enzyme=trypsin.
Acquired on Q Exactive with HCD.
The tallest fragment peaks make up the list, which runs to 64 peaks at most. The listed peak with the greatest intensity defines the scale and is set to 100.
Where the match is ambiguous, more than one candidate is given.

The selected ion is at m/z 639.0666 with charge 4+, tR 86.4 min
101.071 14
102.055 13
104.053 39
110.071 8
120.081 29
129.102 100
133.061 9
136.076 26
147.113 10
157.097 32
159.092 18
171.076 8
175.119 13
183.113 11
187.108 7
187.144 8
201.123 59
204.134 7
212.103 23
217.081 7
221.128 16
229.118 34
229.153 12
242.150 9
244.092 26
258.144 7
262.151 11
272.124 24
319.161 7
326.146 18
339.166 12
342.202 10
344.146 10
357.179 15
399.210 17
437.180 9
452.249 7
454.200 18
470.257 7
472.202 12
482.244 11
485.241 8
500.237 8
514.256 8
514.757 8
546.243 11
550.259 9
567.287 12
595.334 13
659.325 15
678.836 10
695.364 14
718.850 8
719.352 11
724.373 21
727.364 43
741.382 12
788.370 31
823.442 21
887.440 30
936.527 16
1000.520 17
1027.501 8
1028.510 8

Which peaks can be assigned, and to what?
175.119 y(1)+ +R, 262.151 y(2)+ +S, 399.210 y(3)+ +H, 546.243 y(4)+ +M[Oxidation], 659.325 y(5)+ +L, 788.370 y(6)+ +E, 887.440 y(7)+ +V, 1000.520 y(8)+ +L, 678.836 y(11)++ +NNQ, 727.364 y(12)++ +P, 485.241 y(12)+++, 1027.501 y(17)++, 157.097 b(2)+ +GV, 272.124 b(3)+ +D, 500.237 b(5)+ +LD, 741.382 b(7)+ +QL, 482.244 y(4)-CH4SO+, 595.334 y(5)-CH4SO+, 724.373 y(6)-CH4SO+, 823.442 y(7)-CH4SO+, 936.527 y(8)-CH4SO+, 695.364 y(12)-CH4SO++, 718.850 y(12)-NH3++, 129.102 a(2)+, 201.123 DL-CO internal, 212.103 PN internal, 229.118 DL internal, 242.150 QL internal, 244.092 DQ internal, 326.146 PNN internal, 342.202 LLD internal, 344.146 DLD internal, 357.179 LDQ internal, 472.202 DLDQ internal, 567.287 PNNQL internal, 101.071 Imm-Q, 102.055 Imm-E, 104.053 Imm-M, 110.071 Imm-H, 719.352 y(12)-NH3++ 13C

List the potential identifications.
GVDLDQLLDMPNNQLVELM[Oxidation]HSR
Assignment confidence: very high

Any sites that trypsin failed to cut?
There are none.

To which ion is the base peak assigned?
The peak at m/z 129.102 is assigned to a(2)+, which represents the first 2 residues (GV), charge 1+, minus CO.

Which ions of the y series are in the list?
y1, y2, y3, y4, y5, y6, y7, y8, y11, y12 and y17.